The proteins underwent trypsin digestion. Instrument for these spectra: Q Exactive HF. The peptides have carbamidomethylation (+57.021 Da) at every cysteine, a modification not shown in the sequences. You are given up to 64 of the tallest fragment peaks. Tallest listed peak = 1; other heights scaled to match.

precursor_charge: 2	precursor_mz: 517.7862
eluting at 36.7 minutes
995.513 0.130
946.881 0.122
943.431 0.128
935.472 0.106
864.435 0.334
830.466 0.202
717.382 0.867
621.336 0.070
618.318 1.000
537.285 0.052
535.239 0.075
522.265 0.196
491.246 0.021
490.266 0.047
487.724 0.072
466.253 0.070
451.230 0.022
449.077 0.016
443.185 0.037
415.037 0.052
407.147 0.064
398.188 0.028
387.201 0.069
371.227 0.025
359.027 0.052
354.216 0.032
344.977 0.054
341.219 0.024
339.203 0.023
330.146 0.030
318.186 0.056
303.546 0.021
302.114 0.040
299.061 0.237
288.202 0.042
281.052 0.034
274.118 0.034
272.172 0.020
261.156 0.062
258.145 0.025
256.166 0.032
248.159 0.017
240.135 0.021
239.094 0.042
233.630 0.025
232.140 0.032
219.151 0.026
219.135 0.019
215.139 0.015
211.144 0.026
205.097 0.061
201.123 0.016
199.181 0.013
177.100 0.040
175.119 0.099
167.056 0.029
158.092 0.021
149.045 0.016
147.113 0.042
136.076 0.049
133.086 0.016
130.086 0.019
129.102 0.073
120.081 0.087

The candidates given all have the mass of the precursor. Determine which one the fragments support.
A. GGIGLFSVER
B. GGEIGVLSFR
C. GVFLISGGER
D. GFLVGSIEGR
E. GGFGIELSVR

Best fit: D
The matched b and y ions number 2 for A, 1 for B, 2 for C, 7 for D and 1 for E.

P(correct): 95%
Fragment assignments: 120.081 = immonium F, 158.092 = y1-NH3+, 175.119 = y1+, 177.100 = a2+, 201.123 = internal-SI, 205.097 = b2+, 232.140 = y2+, 240.135 = internal-GSI-H2O, 258.145 = internal-GSI, 318.186 = b3+, 618.318 = y6+, 717.382 = y7+, 830.466 = y8+